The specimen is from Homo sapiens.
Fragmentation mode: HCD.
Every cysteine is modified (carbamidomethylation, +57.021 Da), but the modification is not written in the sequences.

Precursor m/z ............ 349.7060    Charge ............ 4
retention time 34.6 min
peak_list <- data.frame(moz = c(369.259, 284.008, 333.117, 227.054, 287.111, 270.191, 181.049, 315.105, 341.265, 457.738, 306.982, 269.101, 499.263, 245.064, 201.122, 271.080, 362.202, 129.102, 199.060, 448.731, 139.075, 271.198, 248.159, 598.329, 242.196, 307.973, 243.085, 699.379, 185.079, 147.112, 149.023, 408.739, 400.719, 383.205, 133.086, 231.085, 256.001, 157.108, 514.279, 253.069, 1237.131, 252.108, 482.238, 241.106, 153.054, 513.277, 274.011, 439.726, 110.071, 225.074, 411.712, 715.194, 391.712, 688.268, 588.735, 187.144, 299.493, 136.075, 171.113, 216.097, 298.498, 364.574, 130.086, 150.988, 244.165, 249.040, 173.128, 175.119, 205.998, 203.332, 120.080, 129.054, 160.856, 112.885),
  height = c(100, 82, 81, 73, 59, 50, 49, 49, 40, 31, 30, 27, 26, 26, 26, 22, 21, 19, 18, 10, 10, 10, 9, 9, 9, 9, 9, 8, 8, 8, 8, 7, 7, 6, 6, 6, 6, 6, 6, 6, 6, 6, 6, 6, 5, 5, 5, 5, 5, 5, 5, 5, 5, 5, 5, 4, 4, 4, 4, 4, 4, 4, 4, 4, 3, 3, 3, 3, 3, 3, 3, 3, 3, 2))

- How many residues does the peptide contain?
  Residue count: 13.

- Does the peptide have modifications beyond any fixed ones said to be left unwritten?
  No, nothing to report.

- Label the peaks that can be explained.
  {"147.112": "y1", "248.159": "y2", "362.202": "y3", "499.263": "y4", "598.329": "y5", "699.379": "y6", "400.719": "y7++", "457.738": "y9++", "514.279": "y10++", "270.191": "b2", "369.259": "b3", "129.102": "y1-H2O", "130.086": "y1-NH3", "482.238": "y4-NH3", "391.712": "y7-H2O++", "448.731": "y9-H2O++", "242.196": "a2", "341.265": "a3", "216.097": "internal GGT", "110.071": "Imm-H"}

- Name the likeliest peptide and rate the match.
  {"RIVLGGTTVHNTK": "99%"}

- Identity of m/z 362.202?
  The peak at m/z 362.202 is the ion y3, which here means the last 3 residues (NTK), charge 1+.

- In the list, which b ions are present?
  b2 and b3.